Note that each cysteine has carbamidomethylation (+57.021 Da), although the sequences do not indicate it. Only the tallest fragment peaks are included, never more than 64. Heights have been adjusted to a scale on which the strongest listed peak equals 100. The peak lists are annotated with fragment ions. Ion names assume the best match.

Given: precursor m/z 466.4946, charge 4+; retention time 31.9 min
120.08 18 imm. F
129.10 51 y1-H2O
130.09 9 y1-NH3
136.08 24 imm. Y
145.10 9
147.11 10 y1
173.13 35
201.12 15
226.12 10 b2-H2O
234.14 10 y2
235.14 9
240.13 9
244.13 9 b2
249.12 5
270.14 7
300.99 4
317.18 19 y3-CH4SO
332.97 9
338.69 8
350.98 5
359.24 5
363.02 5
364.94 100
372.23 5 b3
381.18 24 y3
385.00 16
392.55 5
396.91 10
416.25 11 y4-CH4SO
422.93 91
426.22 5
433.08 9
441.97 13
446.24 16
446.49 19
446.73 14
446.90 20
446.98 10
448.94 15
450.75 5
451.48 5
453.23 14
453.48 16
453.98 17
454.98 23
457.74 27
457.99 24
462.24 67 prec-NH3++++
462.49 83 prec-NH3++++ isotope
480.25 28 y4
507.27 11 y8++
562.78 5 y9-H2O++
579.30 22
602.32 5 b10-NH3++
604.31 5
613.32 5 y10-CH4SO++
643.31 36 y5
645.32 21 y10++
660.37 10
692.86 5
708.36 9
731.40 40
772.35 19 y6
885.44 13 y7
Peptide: KDKTTFEKLEYVM[+15.9949]SK (99%)
Formula: C83H135N19O27S
Backbone bonds with an ion: 11 of 14
From protein: Ras-specific guanine nucleotide-releasing factor RalGPS2 (RALGPS2, Q86X27)
Precursor neutral mass: 1861.949 Da

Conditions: Sample from Homo sapiens. Digestion was done with trypsin. Tandem mass spectra were obtained by HCD.